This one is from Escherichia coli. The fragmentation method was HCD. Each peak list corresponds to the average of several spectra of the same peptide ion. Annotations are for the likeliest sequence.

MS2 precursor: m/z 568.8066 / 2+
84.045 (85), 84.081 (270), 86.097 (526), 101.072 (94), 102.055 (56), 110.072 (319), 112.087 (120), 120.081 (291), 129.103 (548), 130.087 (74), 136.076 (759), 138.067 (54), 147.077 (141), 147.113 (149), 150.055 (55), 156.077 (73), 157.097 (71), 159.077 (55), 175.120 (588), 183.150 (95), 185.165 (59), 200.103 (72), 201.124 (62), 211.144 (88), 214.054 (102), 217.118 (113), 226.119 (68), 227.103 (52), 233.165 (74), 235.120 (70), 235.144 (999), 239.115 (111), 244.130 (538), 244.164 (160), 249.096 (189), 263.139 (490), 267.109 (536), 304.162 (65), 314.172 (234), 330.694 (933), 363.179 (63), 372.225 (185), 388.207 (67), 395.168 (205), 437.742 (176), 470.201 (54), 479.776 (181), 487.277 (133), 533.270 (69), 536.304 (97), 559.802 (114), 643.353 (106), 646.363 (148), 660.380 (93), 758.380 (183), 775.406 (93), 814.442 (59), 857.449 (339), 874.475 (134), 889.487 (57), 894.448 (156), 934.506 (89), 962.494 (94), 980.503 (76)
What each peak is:
E-H2O immonium: 84.045
L/I immonium: 86.097
E immonium: 102.055
R-NH3 immonium: 112.087
Y immonium: 136.076
y1: 175.120
int(SL): 201.124
a2: 235.144
b2: 263.139
y2: 304.162
int(VVD): 314.172
y5++: 330.694
y6++: 388.207
y7++: 437.742
y8++: 487.277
prec-H2O++: 559.802
y5-NH3: 643.353
y5: 660.380
y6-NH3: 758.380
y6: 775.406
y7-NH3: 857.449
y7: 874.475
a8: 934.506
b8: 962.494
Candidates:
* YVVDSLRER | confident, 99%
Monoisotopic mass: 1135.5986 Da; Share of listed intensity explained: 53%; From protein: 4-hydroxy-3-methylbut-2-enyl diphosphate reductase (ispH, P62623); Location: 44-52; Order not fixed by the main ion series: S5-R7